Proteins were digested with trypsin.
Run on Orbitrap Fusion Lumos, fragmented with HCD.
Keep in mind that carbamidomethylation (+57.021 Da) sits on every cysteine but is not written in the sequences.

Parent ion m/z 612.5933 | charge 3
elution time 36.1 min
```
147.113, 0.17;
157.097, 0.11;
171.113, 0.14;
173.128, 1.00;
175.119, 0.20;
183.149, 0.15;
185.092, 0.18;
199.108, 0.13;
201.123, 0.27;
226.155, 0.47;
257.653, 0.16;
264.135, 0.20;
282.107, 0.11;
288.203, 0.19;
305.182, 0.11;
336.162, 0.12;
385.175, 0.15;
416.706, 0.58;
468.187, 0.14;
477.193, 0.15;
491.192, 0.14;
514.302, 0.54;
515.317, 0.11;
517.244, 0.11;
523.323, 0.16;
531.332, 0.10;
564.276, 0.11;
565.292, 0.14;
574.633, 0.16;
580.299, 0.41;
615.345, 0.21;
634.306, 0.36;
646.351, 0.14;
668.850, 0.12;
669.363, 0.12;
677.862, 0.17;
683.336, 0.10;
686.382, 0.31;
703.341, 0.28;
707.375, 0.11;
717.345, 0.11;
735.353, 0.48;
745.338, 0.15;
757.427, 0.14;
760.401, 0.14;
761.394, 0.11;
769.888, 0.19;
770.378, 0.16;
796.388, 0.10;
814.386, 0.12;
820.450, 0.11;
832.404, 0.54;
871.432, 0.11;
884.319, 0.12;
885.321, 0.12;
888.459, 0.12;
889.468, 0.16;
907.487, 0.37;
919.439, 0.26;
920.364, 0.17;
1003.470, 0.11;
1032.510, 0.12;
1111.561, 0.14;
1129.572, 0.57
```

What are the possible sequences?
SPS[Phospho]PPPDGS[Phospho]PAATPEIR
Confidence: high, 85%
Not ruled out: S[Phospho]PSPPPDGS[Phospho]PAATPEIR (very low, 10%)
These differ only in where the modification sits.

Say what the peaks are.
157.10 a(2), 175.12 y(1), 185.09 b(2), 257.65 y(4)++, 288.20 y(2), 514.30 y(4), 615.35 y(5), 669.36 y(6)-NH3, 686.38 y(6), 884.32 b(9)-H3PO4, 885.32 b(9)-H3PO4 13C

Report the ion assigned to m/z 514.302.
The peak at m/z 514.302 is the ion y(4), which here means the last 4 residues (PEIR), charge 1+.